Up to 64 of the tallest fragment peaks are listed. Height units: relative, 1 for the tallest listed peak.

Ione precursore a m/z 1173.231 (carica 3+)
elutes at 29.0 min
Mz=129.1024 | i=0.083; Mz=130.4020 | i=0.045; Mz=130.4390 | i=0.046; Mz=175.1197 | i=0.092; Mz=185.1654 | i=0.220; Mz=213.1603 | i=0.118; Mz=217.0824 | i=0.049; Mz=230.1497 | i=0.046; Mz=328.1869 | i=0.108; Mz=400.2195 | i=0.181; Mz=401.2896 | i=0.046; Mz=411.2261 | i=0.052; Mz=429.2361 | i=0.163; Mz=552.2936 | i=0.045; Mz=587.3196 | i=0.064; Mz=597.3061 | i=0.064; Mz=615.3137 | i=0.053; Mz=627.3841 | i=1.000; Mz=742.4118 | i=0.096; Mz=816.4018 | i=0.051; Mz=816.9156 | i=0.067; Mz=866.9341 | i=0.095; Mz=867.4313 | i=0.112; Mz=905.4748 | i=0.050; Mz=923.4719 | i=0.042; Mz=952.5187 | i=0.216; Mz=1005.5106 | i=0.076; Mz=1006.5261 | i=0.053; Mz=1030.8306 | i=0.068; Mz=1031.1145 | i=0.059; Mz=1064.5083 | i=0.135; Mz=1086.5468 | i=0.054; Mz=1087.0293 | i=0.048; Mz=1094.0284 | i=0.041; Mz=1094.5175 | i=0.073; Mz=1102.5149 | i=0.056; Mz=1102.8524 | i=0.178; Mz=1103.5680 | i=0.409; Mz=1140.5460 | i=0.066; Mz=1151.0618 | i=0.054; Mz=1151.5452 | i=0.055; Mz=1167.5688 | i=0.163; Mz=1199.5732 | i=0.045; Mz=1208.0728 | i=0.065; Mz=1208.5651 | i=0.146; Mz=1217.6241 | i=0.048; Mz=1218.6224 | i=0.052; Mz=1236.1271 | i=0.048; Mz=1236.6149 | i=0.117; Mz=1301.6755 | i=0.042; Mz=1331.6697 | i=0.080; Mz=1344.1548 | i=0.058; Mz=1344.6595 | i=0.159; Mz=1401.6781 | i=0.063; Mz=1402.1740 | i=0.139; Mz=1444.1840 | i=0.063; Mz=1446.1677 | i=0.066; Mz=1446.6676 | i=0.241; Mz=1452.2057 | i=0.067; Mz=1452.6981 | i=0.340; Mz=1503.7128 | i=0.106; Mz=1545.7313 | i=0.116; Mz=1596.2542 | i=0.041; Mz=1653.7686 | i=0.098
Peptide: VIDTWTDSEGNKYYITKGDNNPTYDPELIR (confident, 99%)
Mods: none | Formula: C156H233N39O54 | Intensity explained: 70% | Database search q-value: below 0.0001 | Source protein: Microsomal signal peptidase 21 KD subunit (MMP0387, Q6M084) | Organism: Methanococcus maripaludis | Observed mass: 3516.671 Da
Fragment ions:
m/z 175.12: y1
m/z 185.17: a2
m/z 213.16: b2
m/z 217.08: int(DT)
m/z 230.15: int(TK)
m/z 328.19: b3
m/z 401.29: y3
m/z 411.23: b4-H2O
m/z 429.24: b4
m/z 552.29: y9++
m/z 587.32: a5
m/z 597.31: b5-H2O
m/z 615.31: b5
m/z 627.38: y5
m/z 742.41: y6
m/z 816.40: y14++
m/z 866.93: y15++
m/z 867.43: y15++ isotope
m/z 905.47: y7
m/z 923.47: y16++
m/z 1006.53: y8
m/z 1086.55: y18++
m/z 1094.03: b19++
m/z 1102.51: y28+++
m/z 1102.85: y28+++ isotope
m/z 1103.57: y9
m/z 1167.57: precursor-NH3+++
m/z 1208.07: b21++
m/z 1208.57: b21++ isotope
m/z 1217.62: y10
m/z 1218.62: y10 isotope
m/z 1236.13: y21++
m/z 1331.67: y11
m/z 1344.15: y23++
m/z 1344.66: y23++ isotope
m/z 1401.68: y24++
m/z 1402.17: y24++ isotope
m/z 1446.17: b25++
m/z 1446.67: y12
m/z 1452.21: y25++
m/z 1503.71: y13

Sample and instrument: Organisms in this study: Nitratidesulfovibrio vulgaris str. Hildenborough and Methanococcus maripaludis S2. Sample details: treatment: monoculture; material: whole cells; medium: CCMA medium, anaerobic, 37 °C; time: stationary phase. Proteolysis was carried out with trypsin. Instrument: Orbitrap Exploris 480; fragmentation: HCD.